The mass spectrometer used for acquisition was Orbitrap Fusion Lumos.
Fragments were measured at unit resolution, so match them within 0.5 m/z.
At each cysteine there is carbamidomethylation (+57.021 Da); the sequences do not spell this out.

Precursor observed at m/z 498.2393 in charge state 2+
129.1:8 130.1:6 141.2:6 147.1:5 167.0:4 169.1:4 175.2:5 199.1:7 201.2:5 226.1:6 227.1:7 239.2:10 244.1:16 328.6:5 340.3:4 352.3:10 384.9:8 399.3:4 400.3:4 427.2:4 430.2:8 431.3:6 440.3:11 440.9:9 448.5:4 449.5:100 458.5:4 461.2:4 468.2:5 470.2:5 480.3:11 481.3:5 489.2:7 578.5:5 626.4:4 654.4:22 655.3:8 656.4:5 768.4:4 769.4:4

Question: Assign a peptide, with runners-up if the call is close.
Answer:
1. ERLS[Phospho]WPK	0.98

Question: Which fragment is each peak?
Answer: 449.5 = precursor-H3PO4++, 654.4 = b5-H3PO4, 244.1 = y2, 129.1 = y1-H2O, 655.3 = b5-H3PO4 iso1, 430.2 = y3, 227.1 = y2-NH3, 226.1 = y2-H2O, 147.1 = y1, 468.2 = b4-H3PO4, 768.4 = y6-H3PO4, 399.3 = b3

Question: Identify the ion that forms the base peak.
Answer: Peak at m/z 449.5, assigned precursor-H3PO4++: the whole peptide after loss of phosphoric acid.

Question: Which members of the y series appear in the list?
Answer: y1, y2 and y3.